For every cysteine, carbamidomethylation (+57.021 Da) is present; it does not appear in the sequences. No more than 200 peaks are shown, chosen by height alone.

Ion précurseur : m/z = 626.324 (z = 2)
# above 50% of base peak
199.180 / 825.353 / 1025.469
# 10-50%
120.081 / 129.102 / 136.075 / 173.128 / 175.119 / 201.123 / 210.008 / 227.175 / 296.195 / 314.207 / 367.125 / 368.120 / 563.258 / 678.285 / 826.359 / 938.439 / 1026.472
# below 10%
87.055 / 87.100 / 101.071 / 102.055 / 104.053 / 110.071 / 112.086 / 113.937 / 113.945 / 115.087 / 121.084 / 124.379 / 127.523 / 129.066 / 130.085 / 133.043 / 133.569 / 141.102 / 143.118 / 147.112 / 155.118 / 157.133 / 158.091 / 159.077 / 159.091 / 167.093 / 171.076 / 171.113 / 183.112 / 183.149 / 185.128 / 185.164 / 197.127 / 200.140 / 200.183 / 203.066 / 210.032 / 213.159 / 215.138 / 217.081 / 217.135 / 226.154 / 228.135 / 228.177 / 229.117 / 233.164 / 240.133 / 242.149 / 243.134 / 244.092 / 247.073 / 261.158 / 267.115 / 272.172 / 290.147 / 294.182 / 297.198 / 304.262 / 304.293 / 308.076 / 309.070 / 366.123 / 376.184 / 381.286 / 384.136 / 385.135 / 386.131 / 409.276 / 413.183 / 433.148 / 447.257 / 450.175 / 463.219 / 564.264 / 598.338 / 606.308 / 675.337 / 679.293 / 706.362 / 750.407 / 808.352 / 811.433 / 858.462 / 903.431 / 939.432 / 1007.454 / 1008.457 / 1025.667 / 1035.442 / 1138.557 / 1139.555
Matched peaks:
y1 +R	175.119
y2 +D	290.147
y3 +C	450.175
y4 +L	563.258
y5 +D	678.285
y6 +F	825.353
y6^2+	413.183
y7 +L	938.439
y8 +S	1025.469
y9 +I	1138.557
b2 +II	227.175
b3 +S	314.207
y1-NH3	158.091
y3-NH3	433.148
y8-H2O	1007.454
b3-H2O	296.195
b4-H2O	409.276
a2	199.180
internal-IS-CO	173.128
internal-IS-H2O	183.112
internal-IS	201.123
internal-DL	229.117
internal-LF-CO	233.164
internal-LF	261.158
internal-LFD	376.184
internal-SLFD	463.219
imm R-NH3	112.086
imm F	120.081
imm C(cam)	133.043
imm F 13C	121.084
a2 13C	200.183
b2 13C	228.177
b3-H2O 13C	297.198
y4 13C	564.264
y5 13C	679.293
y6 13C	826.359
y8-H2O 13C	1008.457
y8 13C	1026.472
y9 13C	1139.555
Peptide call: IISLFDLCDR
Conf.: firm
Elemental formula: C55H90N14O17S | Calculated mass: 1250.6329 Da | Bonds covered: 9 of 9 | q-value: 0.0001 | Organism: Toxoplasma gondii | Neutral mass: 1250.633 Da

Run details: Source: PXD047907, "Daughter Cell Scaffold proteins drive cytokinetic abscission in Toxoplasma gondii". organism=Toxoplasma gondii GT1. The study characterises Daughter Cell Scaffold proteins (DCS1, DCS2, PP2A-B2/DCS3) needed for cytokinetic abscission in Toxoplasma gondii tachyzoites. HA-tagged auxin-degradable strains and the parental Tir1 strain were used in anti-HA co-immunoprecipitations, with input and bound fractions analysed by mass spectrometry to find interacting partners. Tachyzoite lysates immunoprecipitated with anti-HA (Protein A beads); inputs urea/trypsin digested, IPs digested with iST kit (Trypsin/LysC); nanoLC C18 90 min gradient on Q Exactive HF, DDA top20 HCD. Sample details: material: tachyzoites. Protease for the digest: trypsin.